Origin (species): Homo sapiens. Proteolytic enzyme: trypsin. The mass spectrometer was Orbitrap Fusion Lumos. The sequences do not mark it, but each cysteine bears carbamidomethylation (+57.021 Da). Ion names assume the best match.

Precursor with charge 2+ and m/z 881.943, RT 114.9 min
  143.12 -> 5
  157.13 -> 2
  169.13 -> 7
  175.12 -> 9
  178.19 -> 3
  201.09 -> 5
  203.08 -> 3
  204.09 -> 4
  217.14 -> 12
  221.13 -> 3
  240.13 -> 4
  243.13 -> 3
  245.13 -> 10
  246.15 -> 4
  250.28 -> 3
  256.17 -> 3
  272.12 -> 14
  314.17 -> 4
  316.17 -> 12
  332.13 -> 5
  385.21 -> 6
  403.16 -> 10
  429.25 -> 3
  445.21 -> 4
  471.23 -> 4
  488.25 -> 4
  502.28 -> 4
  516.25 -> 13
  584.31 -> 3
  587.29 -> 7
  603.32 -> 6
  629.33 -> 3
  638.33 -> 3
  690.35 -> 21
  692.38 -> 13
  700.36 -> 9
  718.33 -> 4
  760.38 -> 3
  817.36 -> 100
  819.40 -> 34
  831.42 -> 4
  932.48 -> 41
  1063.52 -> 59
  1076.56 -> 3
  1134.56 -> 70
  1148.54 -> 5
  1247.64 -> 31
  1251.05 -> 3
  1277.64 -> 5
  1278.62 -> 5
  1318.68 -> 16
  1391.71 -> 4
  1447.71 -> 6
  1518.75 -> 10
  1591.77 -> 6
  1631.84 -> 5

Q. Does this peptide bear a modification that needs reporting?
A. No, nothing to report.

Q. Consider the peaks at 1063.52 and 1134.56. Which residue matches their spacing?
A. The gap is 71.04, which matches alanine (A), residue mass 71.04.

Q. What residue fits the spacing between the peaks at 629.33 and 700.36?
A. A residue mass of 71.04, that of alanine (A), matches the observed gap of 71.03.

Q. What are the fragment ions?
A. 175.12 (y1 +R), 246.15 (y2 +A), 502.28 (y4 +QQ), 603.32 (y5 +T), 690.35 (y6 +S), 819.40 (y7 +E), 932.48 (y8 +I), 1063.52 (y9 +M), 1134.56 (y10 +A), 1247.64 (y11 +L), 1318.68 (y12 +A), 1447.71 (y13 +E), 1518.75 (y14 +A), 245.13 (b2 +LM), 316.17 (b3 +A), 445.21 (b4 +E), 516.25 (b5 +A), 629.33 (b6 +L), 700.36 (b7 +A), 217.14 (a2), 488.25 (a5), 201.09 (internal AE), 203.08 (internal MA), 243.13 (internal IE), 256.17 (internal ALA), 272.12 (internal AEA), 332.13 (internal MAE), 385.21 (internal AEAL), 403.16 (internal MAEA), 429.25 (internal LAMI)

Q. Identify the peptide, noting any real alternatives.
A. LMAEALAMIESTQQAR
ID confidence: 99%
Not ruled out: none in contention

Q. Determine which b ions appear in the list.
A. b2, b3, b4, b5, b6 and b7.

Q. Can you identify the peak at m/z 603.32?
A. m/z 603.32 is y5: the last 5 residues (TQQAR), charge 1+.